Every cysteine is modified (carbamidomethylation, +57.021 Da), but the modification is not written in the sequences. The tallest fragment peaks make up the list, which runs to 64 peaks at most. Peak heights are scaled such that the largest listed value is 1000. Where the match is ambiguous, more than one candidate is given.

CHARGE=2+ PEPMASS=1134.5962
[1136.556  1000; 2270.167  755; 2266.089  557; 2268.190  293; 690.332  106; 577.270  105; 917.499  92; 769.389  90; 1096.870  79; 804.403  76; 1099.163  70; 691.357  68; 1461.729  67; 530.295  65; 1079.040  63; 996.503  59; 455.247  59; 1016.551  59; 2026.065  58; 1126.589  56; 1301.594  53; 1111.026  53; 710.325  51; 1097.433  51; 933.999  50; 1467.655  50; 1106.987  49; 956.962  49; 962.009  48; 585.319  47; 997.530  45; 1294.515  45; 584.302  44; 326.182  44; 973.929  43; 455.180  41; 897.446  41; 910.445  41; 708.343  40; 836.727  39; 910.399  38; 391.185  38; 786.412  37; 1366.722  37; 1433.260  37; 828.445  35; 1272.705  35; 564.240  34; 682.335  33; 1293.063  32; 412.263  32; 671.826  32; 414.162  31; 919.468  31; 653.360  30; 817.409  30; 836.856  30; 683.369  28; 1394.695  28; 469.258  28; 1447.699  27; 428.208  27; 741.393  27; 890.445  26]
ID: VAAQVDGGAQVQQVLNIECLR
Confidence in the match: 90%
Modifications: only the fixed ones | Error: +3.8 ppm | Share of listed intensity explained: 12% | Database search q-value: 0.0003 | Species: Mus musculus | Order not shown by the fragments: V1-D6, G7-A9, N16-I17, E18-R21
Fragment annotation:
- 577.27: y4
- 584.30: b6
- 741.39: y12-H2O^2
- 769.39: b9
- 804.40: y6
- 897.45: b10
- 917.50: y7
- 996.50: b11
- 1016.55: y8
- 1126.59: y9-H2O

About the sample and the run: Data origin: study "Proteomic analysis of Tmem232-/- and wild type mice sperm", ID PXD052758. Sample organism: Mus musculus. The protease used was trypsin. Source instrument: timsTOF Pro. The software merged each recognised isotope cluster into one peak at charge 1.